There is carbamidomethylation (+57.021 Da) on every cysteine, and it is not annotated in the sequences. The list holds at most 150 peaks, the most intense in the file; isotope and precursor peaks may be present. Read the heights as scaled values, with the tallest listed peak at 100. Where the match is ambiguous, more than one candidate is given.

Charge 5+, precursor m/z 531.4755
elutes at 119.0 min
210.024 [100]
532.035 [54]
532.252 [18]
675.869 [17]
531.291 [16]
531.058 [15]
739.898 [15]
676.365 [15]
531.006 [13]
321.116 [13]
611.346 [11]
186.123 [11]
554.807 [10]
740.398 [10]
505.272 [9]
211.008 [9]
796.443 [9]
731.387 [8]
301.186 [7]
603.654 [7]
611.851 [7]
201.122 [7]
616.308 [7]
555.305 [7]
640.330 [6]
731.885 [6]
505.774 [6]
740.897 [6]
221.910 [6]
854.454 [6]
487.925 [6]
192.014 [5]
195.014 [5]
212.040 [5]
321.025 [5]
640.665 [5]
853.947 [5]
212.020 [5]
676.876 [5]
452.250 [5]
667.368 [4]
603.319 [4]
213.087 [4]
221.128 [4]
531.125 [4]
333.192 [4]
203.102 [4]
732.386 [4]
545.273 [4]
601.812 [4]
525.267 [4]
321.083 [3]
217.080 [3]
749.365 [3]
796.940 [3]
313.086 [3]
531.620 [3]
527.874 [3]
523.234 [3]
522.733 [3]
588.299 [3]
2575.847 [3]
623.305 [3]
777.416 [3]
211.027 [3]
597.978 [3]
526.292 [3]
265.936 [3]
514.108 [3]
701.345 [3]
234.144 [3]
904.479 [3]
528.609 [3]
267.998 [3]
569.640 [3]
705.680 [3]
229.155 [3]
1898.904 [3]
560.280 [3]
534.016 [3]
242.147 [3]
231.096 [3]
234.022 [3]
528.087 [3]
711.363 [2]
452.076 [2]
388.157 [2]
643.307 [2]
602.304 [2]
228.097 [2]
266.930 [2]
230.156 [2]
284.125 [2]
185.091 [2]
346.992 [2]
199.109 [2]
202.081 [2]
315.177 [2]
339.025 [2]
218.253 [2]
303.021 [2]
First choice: GKFPDATETDLQELVAKRSDFASK
Posterior probability: 0.99
Modifications: none
Molecular formula: C116H185N31O40
Mass error: +0.6 ppm
Share of listed intensity explained: 34%
Backbone bonds with an ion: 14 of 23
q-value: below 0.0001
Protein match: Vitamin D-binding protein (GC, Q3MHN5)
Protein positions: 427-450
Precursor neutral mass: 2652.341 Da
Order not shown by the fragments: G1-K2, P4-D5, T7-E8, A16-D20, F21-A22, S23-K24
Identified fragments:
  186.12 b2
  234.14 y2
  284.13 int(PDA)
  315.18 b3-H2O
  333.19 b3
  452.25 y4
  505.27 y9^2
  505.77 y9^2 13C
  522.73 b10-H2O^2
  523.23 b10-NH3^2
  527.87 p-H2O^5
  545.27 b5
  554.81 y10^2
  555.31 y10^2 13C
  569.64 y15^3
  603.32 y16^3
  603.65 y16^3 13C
  611.35 y11^2
  611.85 y11^2 13C
  616.31 b6
  643.31 b12-H2O^2
  667.37 y12-NH3^2
  675.87 y12^2
  676.37 y12^2 13C
  731.39 y13-NH3^2
  731.89 y13-NH3^2 13C
  732.39 y13-NH3^2 13C2
  739.90 y13^2
  740.40 y13^2 13C
  740.90 y13^2 13C2
  796.44 y14^2
  796.94 y14^2 13C
  853.95 y15^2
  854.45 y15^2 13C
  904.48 y16^2

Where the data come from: Species in the dataset: Homo sapiens and Mus musculus. The peptides result from digestion with trypsin. The instrument in this experiment was Q Exactive.